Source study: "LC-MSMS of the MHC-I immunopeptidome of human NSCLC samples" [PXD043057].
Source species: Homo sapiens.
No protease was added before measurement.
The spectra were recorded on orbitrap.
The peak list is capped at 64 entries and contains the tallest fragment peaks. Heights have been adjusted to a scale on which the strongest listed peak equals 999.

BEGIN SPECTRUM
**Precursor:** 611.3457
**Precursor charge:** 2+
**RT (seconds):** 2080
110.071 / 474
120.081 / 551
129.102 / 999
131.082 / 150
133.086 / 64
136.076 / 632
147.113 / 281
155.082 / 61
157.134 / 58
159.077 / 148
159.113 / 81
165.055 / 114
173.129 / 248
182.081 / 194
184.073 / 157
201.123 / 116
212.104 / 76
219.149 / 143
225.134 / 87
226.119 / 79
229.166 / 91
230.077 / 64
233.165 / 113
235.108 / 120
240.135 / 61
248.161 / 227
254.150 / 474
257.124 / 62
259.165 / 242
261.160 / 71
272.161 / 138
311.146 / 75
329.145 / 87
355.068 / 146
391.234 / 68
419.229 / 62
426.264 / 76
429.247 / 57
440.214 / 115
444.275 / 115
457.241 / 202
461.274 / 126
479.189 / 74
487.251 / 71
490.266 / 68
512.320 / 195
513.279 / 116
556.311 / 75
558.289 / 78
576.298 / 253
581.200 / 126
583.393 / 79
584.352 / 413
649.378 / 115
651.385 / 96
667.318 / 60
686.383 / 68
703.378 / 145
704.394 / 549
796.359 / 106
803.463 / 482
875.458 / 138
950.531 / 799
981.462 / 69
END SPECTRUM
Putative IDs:
* ASIFVKDNVTK, probability 0.99
Chemical formula: C55H92N14O17
Calculated mass: 1220.6765 Da
Mass error: +0.3 ppm
Matched intensity: 51%
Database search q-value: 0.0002
Protein's organism: Homo sapiens
Measured neutral mass: 1220.677 Da
Order not fixed by the main ion series: A1-S2
Fragment matches:
120.081  imm. F
129.102  y_1-H2O
131.082  a_2
147.113  y_1
159.077  b_2
248.161  y_2
254.150  b_3-H2O
272.161  b_3
329.145  int. DNV
391.234  a_4
419.229  b_4
457.241  int. VKDN
461.274  y_4
490.266  int. FVKD
558.289  y_5-H2O
576.298  y_5
686.383  y_6-H2O
704.394  y_6
803.463  y_7
875.458  b_8
950.531  y_8